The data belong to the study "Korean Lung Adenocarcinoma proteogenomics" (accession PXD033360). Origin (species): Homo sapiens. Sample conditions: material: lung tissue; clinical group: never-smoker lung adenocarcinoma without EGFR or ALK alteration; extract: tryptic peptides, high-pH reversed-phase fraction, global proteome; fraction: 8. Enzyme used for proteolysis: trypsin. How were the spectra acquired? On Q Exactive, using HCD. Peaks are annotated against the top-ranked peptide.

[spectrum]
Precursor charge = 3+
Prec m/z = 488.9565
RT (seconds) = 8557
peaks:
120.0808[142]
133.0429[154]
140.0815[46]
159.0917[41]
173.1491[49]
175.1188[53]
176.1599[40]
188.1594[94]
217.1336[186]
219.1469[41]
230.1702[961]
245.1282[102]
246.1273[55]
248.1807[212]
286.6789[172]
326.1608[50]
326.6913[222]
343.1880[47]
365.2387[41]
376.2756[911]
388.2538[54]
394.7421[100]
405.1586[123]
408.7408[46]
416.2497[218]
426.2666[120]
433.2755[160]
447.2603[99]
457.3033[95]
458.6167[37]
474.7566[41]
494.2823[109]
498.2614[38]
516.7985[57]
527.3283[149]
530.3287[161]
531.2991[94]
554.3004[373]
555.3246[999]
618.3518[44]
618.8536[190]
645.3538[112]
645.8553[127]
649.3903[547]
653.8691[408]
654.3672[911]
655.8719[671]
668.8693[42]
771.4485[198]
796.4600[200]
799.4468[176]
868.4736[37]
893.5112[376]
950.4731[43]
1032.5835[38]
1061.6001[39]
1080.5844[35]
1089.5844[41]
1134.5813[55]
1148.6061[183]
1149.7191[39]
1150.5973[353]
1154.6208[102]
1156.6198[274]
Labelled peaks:
376.2756	y1
649.3903	y3
796.4600	y4
893.5112	y5
447.2603	y5 2+
416.2497	b1
286.6789	b2 2+
408.7408	b4 2+
1089.5844	b6
1032.5835	y6-NH3
516.7985	y6-NH3 2+
555.3246	b2-NH3
326.6913	b3-NH3 2+
799.4468	b4-NH3
388.2538	a1
405.1586	int. PFC(+57.02)
120.0808	F immonium
133.0429	C(cam) immonium
159.0917	W immonium
230.1702	cleaved tag
Candidate: (+229.16)-WRPFC(+57.02)LK(+229.16)
ID confidence: 98%
Calculated monoisotopic mass: 1463.8477 Da
Intensity explained: 47%
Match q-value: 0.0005
Protein: Protein PBDC1 (PBDC1, Q9BVG4)
Observed mass: 1463.848 Da